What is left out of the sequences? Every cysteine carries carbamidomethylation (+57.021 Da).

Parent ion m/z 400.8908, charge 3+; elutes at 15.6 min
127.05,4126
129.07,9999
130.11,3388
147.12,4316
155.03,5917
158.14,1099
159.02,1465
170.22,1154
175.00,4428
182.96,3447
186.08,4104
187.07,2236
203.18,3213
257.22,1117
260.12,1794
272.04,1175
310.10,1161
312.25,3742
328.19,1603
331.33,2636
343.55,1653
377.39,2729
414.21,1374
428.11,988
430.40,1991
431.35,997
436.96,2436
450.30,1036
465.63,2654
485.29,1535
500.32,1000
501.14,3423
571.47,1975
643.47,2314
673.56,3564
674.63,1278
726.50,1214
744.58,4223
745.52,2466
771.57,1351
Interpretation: EAAGKAGGEVAIK (prob. 99%)
Molecular formula: C51H89N15O18
Mass error: -0.4 ppm
Intensity explained: 45%
Cleavages seen: 9 of 12
From protein: Elongation factor Ts (tsf, A9W4G4)
Location: 266-278
Residues whose order the peaks leave open: E1-A2, G7-E9
Explained peaks: y1-H2O (129.07), y1 (147.12), y8 (744.58), y7 (673.56), y11++ (501.14), b9-H2O++ (377.39), y10++ (465.63), y3 (331.33), y8 isotope (745.52), y9++ (436.96), y4 (430.40), y2 (260.12), b9 (771.57), y7 isotope (674.63), b3 (272.04)

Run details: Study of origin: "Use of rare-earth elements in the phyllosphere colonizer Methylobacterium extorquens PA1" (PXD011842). Sample: Methylorubrum extorquens PA1. Conditions of this sample: strain: PA1; material: bacterial cells. Peptides were generated by digestion with trypsin. Run on Orbitrap Fusion, fragmented with HCD. The fragment scans are low resolution (about ±0.5 m/z).